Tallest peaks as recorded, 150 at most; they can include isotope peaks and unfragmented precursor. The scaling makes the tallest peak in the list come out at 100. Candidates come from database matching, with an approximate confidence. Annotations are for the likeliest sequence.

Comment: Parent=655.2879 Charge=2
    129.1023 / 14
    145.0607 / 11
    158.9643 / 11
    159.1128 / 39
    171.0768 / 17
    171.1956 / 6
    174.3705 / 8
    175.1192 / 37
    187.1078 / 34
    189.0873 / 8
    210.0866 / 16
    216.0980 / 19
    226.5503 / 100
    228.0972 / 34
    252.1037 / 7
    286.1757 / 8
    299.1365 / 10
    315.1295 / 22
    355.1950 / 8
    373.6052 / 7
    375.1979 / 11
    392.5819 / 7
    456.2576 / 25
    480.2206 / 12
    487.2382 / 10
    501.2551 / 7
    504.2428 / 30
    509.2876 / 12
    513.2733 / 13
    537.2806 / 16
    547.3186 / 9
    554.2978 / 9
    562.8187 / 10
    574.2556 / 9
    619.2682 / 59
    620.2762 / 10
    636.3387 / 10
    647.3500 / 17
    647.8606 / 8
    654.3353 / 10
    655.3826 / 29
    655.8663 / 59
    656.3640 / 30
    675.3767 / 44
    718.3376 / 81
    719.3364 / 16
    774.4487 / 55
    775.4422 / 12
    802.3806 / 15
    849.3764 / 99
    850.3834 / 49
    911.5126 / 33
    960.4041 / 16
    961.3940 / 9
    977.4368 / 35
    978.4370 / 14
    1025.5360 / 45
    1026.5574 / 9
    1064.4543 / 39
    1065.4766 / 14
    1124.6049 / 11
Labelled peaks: 175.12 = y1 +R | 375.20 = y3 +AE | 504.24 = y4 +E | 619.27 = y5 +D | 718.34 = y6 +V | 849.38 = y7 +M | 977.44 = y8 +Q | 145.06 = b2 +GS | 960.40 = y8-NH3 | 480.22 = y8-H2O²⁺ | 574.26 = y10-H2O²⁺ | 228.10 = b3-H2O | 315.13 = b4-H2O | 171.08 = internal-ST-H2O | 189.09 = internal-ST | 216.10 = internal-SQ | 620.28 = y5 M+1 | 719.34 = y6 M+1 | 850.38 = y7 M+1 | 978.44 = y8 M+1
Best hit: GSTSQMVDEAER, 99%
Calculated monoisotopic mass: 1308.5616 Da | Explained intensity: 41% | Cleavages seen: 8 of 11 | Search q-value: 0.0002 | Observed mass: 1308.561 Da | Stretches of unproven order: G1-S2, T3-S4, A10-E11

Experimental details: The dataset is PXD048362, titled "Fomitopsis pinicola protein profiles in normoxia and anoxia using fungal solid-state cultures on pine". Organism(s): Fomitopsis pinicola. Digested with trypsin. Analysis was carried out on Orbitrap Exploris 480.